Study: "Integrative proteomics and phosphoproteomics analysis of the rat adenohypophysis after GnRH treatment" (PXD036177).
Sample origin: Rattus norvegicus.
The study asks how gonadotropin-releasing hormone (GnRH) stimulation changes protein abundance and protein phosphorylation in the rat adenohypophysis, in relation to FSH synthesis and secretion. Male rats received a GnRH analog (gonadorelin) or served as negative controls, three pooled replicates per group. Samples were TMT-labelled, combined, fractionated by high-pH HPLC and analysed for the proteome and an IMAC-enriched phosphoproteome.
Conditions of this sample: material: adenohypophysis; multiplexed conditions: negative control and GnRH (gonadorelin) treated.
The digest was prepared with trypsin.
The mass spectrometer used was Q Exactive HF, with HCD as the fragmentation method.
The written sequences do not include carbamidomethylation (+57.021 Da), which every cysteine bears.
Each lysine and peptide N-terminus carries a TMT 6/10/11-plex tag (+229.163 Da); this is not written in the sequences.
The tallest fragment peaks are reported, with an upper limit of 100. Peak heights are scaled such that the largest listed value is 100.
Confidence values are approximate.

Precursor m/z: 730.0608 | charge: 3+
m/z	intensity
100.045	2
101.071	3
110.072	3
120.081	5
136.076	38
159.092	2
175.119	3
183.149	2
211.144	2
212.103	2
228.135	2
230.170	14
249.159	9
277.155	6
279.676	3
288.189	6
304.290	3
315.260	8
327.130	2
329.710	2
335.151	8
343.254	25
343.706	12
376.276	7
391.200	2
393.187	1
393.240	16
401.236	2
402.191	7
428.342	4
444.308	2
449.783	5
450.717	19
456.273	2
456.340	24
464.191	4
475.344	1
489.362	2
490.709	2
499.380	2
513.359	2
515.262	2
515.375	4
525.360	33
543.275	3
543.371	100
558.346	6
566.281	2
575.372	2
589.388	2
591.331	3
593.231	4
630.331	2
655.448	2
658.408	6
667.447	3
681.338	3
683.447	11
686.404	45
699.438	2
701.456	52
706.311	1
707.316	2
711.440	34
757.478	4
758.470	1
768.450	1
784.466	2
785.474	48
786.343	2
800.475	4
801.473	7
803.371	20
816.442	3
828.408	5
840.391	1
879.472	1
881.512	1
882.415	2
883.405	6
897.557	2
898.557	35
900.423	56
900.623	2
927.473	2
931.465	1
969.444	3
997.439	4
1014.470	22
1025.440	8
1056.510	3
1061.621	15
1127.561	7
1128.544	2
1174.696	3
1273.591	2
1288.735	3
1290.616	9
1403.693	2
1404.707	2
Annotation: y1 (175.119), y2 (335.151), y3 (464.191), y4 (593.231), y5 (706.311), y6 (803.371), y6^2 (402.191), y7 (900.423), y7^2 (450.717), y8 (1014.470), y9 (1127.561), y10 (1290.616), y11 (1403.693), b1 (343.254), b2 (444.308), b3 (558.346), b4 (686.404), b5 (785.474), b6 (898.557), b7 (1061.621), b8 (1174.696), b9 (1288.735), y6-NH3 (786.343), y6-H2O^2 (393.187), y7-H2O (882.415), y7-NH3 (883.405), y8-NH3 (997.439), y10-NH3 (1273.591), b5-NH3 (768.450), a1 (315.260), a4 (658.408), a5 (757.478), PI-CO internal (183.149), PI internal (211.144), NP internal (212.103), QV internal (228.135), IY-CO internal (249.159), IY internal (277.155), YLN internal (391.200), PPIEE internal (566.281), immonium Q (101.071), immonium Y (136.076), intact tag (230.170), y11 M+1 (1404.707)
Peptide matches: {"ITNQVIYLNPPIEECR": "99%"}
Modified residues: only the fixed ones; Elemental formula: C94[13C]4H159N24[15N]O29S; Theoretical neutral mass: 2187.1561 Da; Precursor error: +2.1 ppm; Bond coverage: 15 of 15; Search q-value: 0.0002; Measured neutral mass: 2187.161 Da; Order not shown by the fragments: none